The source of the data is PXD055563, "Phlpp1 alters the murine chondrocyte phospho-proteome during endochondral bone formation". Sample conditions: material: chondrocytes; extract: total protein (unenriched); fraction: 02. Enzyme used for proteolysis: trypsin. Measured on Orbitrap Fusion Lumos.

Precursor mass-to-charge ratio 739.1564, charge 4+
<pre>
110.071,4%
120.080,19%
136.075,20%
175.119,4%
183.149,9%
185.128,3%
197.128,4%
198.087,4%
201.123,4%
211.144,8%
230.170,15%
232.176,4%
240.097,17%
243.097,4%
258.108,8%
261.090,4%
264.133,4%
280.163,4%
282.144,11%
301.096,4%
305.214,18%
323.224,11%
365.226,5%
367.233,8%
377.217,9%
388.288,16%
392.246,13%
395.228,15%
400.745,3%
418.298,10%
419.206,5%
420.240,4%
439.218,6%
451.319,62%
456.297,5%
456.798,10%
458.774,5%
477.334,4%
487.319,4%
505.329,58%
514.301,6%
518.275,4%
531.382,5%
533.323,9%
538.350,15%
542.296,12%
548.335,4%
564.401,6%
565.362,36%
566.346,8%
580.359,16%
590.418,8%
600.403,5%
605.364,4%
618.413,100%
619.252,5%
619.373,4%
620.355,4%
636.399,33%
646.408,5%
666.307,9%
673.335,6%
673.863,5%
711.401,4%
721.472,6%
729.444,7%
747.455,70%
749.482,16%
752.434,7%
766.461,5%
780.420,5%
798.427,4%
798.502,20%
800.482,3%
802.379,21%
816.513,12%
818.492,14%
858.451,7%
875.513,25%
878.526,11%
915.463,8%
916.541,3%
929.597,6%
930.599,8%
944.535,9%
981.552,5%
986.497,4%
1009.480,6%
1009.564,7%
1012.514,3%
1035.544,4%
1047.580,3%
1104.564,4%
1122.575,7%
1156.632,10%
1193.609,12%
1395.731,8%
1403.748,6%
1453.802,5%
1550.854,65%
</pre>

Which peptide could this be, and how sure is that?
[+304.2071]-SLIEQC[+57.0215]SAPLPPSIFMELANK[+304.2071] (firm, 99%)

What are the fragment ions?
y1: 451.319
y2: 565.362
y3: 636.399
y4: 749.482
y5: 878.526
y6: 1009.564
y7: 1156.632
y10: 1453.802
y11: 1550.854
b1: 392.246
b2: 505.329
b3: 618.413
b4: 747.455
b5: 875.513
b6: 1035.544
b7: 1122.575
b8: 1193.609
b10: 1403.748
y2-NH3: 548.335
y3-NH3: 619.373
b2-H2O: 487.319
b3-H2O: 600.403
b4-H2O: 729.444
b7-H2O: 1104.564
a2: 477.334
a3: 590.418
int(PL-CO): 183.149
int(LA): 185.128
int(SI): 201.123
int(PL): 211.144
int(EQ-H2O): 240.097
int(EQ): 258.108
int(ME): 261.090
int(PPS-H2O): 264.133
int(PPS): 282.144
int(LPPS): 395.228
int(PPSIF): 542.296
int(PLPPSI): 605.364
int(PPSIFM): 673.335
imm F: 120.080
tag ion: 305.214

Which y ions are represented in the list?
y1, y2, y3, y4, y5, y6, y7, y10 and y11.

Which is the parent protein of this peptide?
Farnesyl pyrophosphate synthase (Fdps, Q920E5), residues 327 to 347.

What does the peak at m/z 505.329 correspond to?
That's b2 at m/z 505.329, in other words the first 2 residues (SL), charge 1+.

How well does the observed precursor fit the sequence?
Error +0.5 ppm vs. calculated m/z 739.1560.